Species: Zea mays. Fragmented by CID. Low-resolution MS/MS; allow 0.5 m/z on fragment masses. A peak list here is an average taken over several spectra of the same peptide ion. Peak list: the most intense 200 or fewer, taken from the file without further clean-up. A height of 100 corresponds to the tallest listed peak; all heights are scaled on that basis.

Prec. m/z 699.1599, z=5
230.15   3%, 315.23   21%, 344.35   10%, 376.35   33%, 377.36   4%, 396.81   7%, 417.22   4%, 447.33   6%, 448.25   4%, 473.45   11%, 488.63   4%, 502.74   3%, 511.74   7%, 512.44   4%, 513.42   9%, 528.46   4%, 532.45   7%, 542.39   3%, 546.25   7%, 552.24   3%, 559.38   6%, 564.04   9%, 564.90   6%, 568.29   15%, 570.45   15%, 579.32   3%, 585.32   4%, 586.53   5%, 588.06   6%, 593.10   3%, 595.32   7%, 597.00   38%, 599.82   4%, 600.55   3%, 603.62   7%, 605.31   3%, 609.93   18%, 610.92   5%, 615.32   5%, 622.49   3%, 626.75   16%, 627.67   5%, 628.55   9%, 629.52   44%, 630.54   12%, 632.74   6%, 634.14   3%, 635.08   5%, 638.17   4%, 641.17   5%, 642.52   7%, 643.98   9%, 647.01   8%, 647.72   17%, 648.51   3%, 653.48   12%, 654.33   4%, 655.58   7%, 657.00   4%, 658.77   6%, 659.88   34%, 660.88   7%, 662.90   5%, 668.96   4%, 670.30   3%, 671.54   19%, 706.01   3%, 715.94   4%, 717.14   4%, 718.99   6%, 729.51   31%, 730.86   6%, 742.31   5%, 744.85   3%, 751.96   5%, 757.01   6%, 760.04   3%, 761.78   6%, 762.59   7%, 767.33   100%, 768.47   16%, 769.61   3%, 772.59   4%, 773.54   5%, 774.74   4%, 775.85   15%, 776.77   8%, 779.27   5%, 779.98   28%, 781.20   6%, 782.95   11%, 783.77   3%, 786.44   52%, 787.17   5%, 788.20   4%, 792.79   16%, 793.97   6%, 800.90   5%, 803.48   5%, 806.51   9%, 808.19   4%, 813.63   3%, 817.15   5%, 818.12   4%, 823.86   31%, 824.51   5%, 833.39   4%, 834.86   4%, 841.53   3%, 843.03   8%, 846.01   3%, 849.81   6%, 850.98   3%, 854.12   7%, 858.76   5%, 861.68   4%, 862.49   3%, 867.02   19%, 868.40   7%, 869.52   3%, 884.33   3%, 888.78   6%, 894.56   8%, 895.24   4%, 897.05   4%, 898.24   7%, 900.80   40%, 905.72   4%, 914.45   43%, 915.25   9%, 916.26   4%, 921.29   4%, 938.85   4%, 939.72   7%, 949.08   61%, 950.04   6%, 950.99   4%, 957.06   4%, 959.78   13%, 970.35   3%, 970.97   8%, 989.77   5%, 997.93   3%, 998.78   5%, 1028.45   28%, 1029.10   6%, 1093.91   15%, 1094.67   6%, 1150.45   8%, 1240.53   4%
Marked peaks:
* 315.23 = y4++
* 344.35 = b1+
* 376.35 = y1+
* 377.36 = y1+ isotope
* 532.45 = y3+
* 597.00 = y9++
* 629.52 = y4+
* 630.54 = y4+ isotope
* 642.52 = b4+
* 653.48 = y10++
* 792.79 = y5+ or b12++
* 914.45 = b14++
* 1028.45 = b16++
* 1093.91 = b17++
* 1150.45 = b18++
Matches:
* [TMT6plex]-NNAIVC[Carbamidomethyl]NIGHFDNEIDMLGLETYPGVK[TMT6plex]	almost certain, 99%
Mods: a TMT 6/10/11-plex tag on the N-terminus, carbamidomethylation on C6 and a TMT 6/10/11-plex tag on K27; Chemical formula: C148[13C]8H245N37[15N]2O47S2; Explained intensity: 21%; Cleavages seen: 9 of 26; Stretches of unproven order: N2-I4, V5-E14, I15-D16, G19-Y23, G25-V26